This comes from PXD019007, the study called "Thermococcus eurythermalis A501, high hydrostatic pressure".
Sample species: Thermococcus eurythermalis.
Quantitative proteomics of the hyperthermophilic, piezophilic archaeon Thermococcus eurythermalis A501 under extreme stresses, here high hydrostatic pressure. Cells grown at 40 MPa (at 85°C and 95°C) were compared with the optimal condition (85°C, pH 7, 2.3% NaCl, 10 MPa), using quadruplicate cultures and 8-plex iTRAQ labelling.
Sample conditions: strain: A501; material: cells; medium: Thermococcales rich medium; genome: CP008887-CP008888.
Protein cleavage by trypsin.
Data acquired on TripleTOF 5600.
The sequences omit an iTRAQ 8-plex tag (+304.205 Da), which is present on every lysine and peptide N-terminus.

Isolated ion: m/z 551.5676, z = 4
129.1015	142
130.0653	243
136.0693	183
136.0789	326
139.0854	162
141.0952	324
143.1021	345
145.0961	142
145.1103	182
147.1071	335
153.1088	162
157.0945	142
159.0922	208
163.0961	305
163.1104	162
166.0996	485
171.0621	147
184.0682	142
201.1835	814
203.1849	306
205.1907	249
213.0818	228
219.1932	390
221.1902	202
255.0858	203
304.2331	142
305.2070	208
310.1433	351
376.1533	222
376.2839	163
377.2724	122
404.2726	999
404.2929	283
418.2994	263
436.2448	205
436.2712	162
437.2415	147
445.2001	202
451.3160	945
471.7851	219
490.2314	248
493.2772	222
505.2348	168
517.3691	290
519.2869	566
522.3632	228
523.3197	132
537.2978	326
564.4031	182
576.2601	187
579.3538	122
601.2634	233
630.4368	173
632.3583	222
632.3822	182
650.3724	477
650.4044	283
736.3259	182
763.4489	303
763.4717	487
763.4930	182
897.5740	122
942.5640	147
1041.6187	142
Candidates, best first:
#1 MTLLLPPDYQYIK (near certain)
Molecular formula: C90[13C]14H167N21[15N]2O26S | Calculated monoisotopic mass: 2202.2584 Da | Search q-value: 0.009 | Protein: DUF4157 domain-containing protein (TEU_01145, A0A097QRG6) | Location: 90-102 | Organism: Thermococcus eurythermalis | Neutral mass: 2202.241 Da | Order taken from the database: L5-Y11
Peak assignments:
m/z 451.3160: y(1)
m/z 519.2869: b(2)-H2O
m/z 763.4717: b(4)
m/z 650.3724: b(3)
m/z 537.2978: b(2)
m/z 436.2448: b(1)
m/z 564.4031: y(2)
m/z 632.3822: b(3)-H2O